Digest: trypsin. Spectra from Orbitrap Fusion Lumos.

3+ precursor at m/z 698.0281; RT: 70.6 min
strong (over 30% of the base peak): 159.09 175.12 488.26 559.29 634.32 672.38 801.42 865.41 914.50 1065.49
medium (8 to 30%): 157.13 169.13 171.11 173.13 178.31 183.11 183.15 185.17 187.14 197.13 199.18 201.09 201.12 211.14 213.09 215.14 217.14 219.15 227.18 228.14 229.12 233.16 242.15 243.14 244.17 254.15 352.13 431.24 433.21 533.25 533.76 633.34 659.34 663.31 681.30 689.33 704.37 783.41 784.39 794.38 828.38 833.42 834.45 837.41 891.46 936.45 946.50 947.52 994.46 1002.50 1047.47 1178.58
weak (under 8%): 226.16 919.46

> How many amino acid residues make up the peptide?
20 residues long.

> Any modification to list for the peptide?
Yes, record oxidation on M4.

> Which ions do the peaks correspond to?
int(AV) 171.11, y(1) 175.12, int(IL-CO) 199.18, int(AE) 201.09, int(EI-CO) 215.14, int(IL) 227.18, b(3) 242.15, int(EI) 243.14, y(4) 431.24, y(5) 488.26, y(6) 559.29, y(7) 672.38, b(6) 681.30, y(8)-H2O 783.41, y(8)-NH3 784.39, b(7) 794.38, y(8) 801.42, b(8) 865.41, y(9) 914.50, b(9) 936.45, y(19)-NH3²⁺ 1002.50, b(10) 1065.49, b(11) 1178.58

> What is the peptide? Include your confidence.
AAVM[Oxidation]EYLAAEILELAGNAAR
P(correct): 99%
Competing matches: none close

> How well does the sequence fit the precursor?
Using the theoretical m/z of 698.0296, one obtains an error of -2.2 ppm.

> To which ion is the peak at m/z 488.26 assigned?
The identity of the m/z 488.26 peak is y(5): the last 5 residues (GNAAR), charge 1+.

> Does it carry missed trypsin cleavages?
There are none.

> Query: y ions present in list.
y1, y4, y5, y6, y7, y8 and y9.